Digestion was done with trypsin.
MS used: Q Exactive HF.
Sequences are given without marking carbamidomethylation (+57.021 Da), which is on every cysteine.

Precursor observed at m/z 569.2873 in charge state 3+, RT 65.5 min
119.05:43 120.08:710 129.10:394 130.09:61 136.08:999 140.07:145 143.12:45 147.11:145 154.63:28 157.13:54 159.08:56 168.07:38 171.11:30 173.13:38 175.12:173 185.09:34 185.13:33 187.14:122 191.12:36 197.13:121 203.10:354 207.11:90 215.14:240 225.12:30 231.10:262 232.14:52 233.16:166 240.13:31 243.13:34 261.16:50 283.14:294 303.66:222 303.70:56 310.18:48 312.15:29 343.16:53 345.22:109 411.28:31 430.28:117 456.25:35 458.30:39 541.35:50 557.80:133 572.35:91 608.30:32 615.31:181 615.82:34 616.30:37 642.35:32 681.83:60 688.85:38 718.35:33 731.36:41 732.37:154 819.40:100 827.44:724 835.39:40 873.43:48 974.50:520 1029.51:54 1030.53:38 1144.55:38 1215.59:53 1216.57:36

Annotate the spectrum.
120.08 (imm. F) | 129.10 (y_1-18) | 130.09 (y_1-17) | 136.08 (imm. Y) | 147.11 (y_1) | 203.10 (a_2) | 231.10 (b_2) | 310.18 (y_2) | 608.30 (y_10^2) | 681.83 (y_11^2) | 1029.51 (y_8) | 1144.55 (y_9) | 1215.59 (y_10)

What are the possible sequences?
  TELFADGIKEYEYK | 90%

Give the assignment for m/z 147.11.
The annotation at m/z 147.11 is y_1, which stands for the last residue (K), charge 1+.

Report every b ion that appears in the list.
b2.

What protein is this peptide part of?
Pyruvate kinase (pyk, A0A068AU18), residues 68 to 81.